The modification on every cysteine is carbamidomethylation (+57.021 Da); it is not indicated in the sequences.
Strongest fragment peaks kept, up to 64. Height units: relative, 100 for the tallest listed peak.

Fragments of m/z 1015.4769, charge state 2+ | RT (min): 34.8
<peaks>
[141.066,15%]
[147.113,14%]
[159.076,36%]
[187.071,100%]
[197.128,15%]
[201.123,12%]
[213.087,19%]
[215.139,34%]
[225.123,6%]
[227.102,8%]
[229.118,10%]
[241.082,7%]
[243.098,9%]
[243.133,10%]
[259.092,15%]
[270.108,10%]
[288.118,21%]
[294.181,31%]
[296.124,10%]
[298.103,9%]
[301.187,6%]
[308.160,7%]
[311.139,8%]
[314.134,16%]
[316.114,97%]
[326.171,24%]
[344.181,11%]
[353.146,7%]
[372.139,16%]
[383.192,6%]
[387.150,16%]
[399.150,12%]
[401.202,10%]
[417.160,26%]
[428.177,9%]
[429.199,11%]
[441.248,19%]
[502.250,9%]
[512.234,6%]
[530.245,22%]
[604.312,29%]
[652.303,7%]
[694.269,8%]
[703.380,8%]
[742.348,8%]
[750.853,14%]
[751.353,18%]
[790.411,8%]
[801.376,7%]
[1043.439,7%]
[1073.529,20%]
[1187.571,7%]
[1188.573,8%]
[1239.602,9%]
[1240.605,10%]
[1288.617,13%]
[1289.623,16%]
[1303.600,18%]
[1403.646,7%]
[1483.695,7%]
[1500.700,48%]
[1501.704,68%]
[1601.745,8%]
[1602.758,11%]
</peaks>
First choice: GEEITPDTNGPESVYFFK (0.99)
PTMs: none
Chemical formula: C92H132N20O32
Precursor error: +3.7 ppm
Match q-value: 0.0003
Measured neutral mass: 2028.939 Da
Residues the ladder does not order: G1-E2, G10-E12
Fragment ions:
<peaks>
[141.066,15%] "unknown"
[147.113,14%] "y1+"
[159.076,36%] "a2+"
[187.071,100%] "b2+"
[197.128,15%] "IT-H2O internal"
[201.123,12%] "unknown"
[213.087,19%] "PD internal"
[215.139,34%] "IT internal"
[225.123,6%] "EI-H2O internal"
[227.102,8%] "PE internal"
[229.118,10%] "unknown"
[241.082,7%] "EE-H2O internal"
[243.098,9%] "unknown"
[243.133,10%] "EI internal"
[259.092,15%] "EE internal"
[270.108,10%] "unknown"
[288.118,21%] "a3+"
[294.181,31%] "y2+"
[296.124,10%] "TPD-H2O internal"
[298.103,9%] "b3-H2O+"
[301.187,6%] "unknown"
[308.160,7%] "unknown"
[311.139,8%] "YF internal"
[314.134,16%] "TPD internal"
[316.114,97%] "b3+"
[326.171,24%] "EIT-H2O internal"
[344.181,11%] "EIT internal"
[353.146,7%] "unknown"
[372.139,16%] "unknown"
[383.192,6%] "unknown"
[387.150,16%] "unknown"
[399.150,12%] "unknown"
[401.202,10%] "a4+"
[417.160,26%] "unknown"
[428.177,9%] "PDTN internal"
[429.199,11%] "b4+"
[441.248,19%] "y3+"
[502.250,9%] "a5+"
[512.234,6%] "b5-H2O+"
[530.245,22%] "b5+"
[604.312,29%] "y4+"
[652.303,7%] "unknown"
[694.269,8%] "unknown"
[703.380,8%] "y5+"
[742.348,8%] "unknown"
[750.853,14%] "y13++"
[751.353,18%] "y13++ M+1"
[790.411,8%] "y6+"
[801.376,7%] "y14++"
[1043.439,7%] "unknown"
[1073.529,20%] "y9+"
[1187.571,7%] "y10+"
[1188.573,8%] "y10+ M+1"
[1239.602,9%] "unknown"
[1240.605,10%] "unknown"
[1288.617,13%] "y11+"
[1289.623,16%] "y11+ M+1"
[1303.600,18%] "unknown"
[1403.646,7%] "y12+"
[1483.695,7%] "unknown"
[1500.700,48%] "y13+"
[1501.704,68%] "y13+ M+1"
[1601.745,8%] "y14+"
[1602.758,11%] "y14+ M+1"
</peaks>

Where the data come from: The protein sample was treated with trypsin for digestion. Acquired on Q Exactive with HCD.